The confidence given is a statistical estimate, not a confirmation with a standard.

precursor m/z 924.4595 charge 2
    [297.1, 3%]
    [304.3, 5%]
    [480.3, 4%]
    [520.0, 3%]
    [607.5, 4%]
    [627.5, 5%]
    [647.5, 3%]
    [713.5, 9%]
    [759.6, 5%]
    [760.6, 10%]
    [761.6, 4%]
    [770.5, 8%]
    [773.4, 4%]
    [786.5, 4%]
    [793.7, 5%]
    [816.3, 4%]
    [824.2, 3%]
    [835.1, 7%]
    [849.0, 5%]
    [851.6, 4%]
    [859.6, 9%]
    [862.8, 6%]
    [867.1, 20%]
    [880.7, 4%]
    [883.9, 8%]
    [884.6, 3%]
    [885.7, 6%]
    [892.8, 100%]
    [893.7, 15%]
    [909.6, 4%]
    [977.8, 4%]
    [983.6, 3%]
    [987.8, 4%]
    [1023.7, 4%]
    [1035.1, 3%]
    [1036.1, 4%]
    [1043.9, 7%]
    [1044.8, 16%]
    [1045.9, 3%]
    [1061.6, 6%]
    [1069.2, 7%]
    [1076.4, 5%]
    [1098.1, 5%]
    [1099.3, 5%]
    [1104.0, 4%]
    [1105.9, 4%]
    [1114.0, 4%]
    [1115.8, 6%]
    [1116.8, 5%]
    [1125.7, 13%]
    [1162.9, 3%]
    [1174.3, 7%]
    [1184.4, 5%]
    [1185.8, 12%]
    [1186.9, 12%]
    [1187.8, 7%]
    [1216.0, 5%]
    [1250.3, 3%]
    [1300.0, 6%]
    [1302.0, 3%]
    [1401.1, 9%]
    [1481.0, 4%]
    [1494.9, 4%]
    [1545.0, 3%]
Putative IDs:
- DM[Oxidation]GQTIAAGKVLEVN[Deamidated]ER: 98%
Modified residues: oxidation on M2 and deamidation on N15 | Chemical formula: C76H130N22O29S | Monoisotopic mass: 1846.9095 Da | Error: -2.7 ppm | Explained intensity: 28% | Bond coverage: 12 of 16 | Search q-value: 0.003
Fragment annotation: y2 (304.3), y5 (647.5), y6 (760.6), y6 isotope (761.6), b8-H2O (786.5), y15++ (793.7), y7 (859.6), y16++ (867.1), y8 (987.8), y9 (1044.8), y9 isotope (1045.9), y10 (1115.8), y10 isotope (1116.8), y11 (1186.9), y11 isotope (1187.8), y12 (1300.0), y13 (1401.1), b15 (1545.0)

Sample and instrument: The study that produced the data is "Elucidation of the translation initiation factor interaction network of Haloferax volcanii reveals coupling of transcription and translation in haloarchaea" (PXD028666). Sample organism: Haloferax volcanii. Nickel-chelating Sepharose affinity eluates dialyzed, trypsin digested, C18 desalted; nanoLC on 50 cm C18 column, Orbitrap Velos Pro, data-dependent CID or HCD MS/MS; Proteome Discoverer SEQUEST search. Sample details: material: cytoplasmic extract, nickel affinity eluate; extract: His6-tag co-affinity isolation, tryptic digest. Peptides were generated by digestion with trypsin. Acquired on LTQ Orbitrap Velos with CID. Fragment tolerance: 0.5 m/z.